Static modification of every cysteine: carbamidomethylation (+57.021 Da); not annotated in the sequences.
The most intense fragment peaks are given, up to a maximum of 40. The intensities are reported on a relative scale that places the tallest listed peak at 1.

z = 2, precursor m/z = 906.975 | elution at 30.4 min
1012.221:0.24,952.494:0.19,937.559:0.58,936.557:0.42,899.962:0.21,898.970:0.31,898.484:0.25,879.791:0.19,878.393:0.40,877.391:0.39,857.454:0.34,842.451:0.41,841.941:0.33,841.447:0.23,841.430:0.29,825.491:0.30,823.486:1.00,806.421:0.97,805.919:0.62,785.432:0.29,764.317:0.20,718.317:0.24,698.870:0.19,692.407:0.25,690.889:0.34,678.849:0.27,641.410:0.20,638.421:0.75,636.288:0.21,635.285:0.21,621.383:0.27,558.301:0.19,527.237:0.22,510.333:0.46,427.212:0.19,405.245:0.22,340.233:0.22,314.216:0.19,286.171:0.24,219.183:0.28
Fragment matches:
- 621.383: y6-NH3
- 635.285: b6
- 638.421: y6
- 690.889: y13 2+
- 764.317: b7
- 805.919: b15 2+
- 806.421: y8-NH3
- 823.486: y8
- 841.430: b16 2+
- 841.941: b16 2+ M+1
- 842.451: b16 2+ M+2
- 857.454: y16 2+
- 877.391: b8
- 878.393: b8 M+1
- 898.484: prec-NH3 2+
- 936.557: y9
Top hit: VFGESDELIGQKVAHAL
Confidence: very high, 99%
Modified residues: none
Theoretical neutral mass: 1811.9418 Da
Share of listed intensity explained: 54%
Measured neutral mass: 1811.935 Da
Termini: one end was not made by the enzyme
Residues the ladder does not order: F2-E4, S5-D6, G10-Q11, K12-H15

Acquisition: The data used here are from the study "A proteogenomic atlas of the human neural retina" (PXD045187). Sample species: Homo sapiens. The proteins underwent chymotrypsin digestion. Which instrument? timsTOF Pro 2.